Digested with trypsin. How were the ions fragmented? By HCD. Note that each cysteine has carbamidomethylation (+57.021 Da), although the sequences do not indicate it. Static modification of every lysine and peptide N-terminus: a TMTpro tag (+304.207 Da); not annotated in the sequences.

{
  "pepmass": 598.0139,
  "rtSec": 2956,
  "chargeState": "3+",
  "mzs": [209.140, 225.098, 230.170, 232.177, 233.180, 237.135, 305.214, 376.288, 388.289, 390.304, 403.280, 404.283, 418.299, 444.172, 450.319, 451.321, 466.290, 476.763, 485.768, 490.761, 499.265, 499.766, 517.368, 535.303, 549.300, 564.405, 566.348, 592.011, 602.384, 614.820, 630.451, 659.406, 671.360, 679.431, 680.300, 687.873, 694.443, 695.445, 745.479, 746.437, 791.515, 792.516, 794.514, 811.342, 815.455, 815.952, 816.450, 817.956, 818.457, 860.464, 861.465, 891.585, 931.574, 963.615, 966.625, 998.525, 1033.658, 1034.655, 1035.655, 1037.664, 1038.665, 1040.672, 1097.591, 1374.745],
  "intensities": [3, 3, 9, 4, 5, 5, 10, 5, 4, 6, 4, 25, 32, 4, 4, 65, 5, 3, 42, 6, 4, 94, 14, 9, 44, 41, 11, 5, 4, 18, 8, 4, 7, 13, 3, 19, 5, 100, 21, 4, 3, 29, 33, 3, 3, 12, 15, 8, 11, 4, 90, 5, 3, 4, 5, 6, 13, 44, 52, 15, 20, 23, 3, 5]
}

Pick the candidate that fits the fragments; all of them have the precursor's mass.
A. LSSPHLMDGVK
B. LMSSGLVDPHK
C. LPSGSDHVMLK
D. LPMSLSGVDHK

C, which is LPSGSDHVMLK. b and y ions matched to peaks: 5 for A, 5 for B, 19 for C and 5 for D.

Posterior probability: 99%
Interpreted peaks:
y1: 451.321
y2: 564.405
y3: 695.445
y4: 794.514
y5: 931.574
y5^2+: 466.290
y10: 1374.745
y10^2+: 687.873
b1: 418.299
b3: 602.384
b4: 659.406
b5: 746.437
b6: 861.465
b7: 998.525
b7^2+: 499.766
b8: 1097.591
b8^2+: 549.300
b9^2+: 614.820
b10^2+: 671.360
b7-18^2+: 490.761
a1: 390.304
prec-18^3+: 592.011
internal HV-28: 209.140
internal HV: 237.135
internal PSGSD: 444.172
cleaved tag: 305.214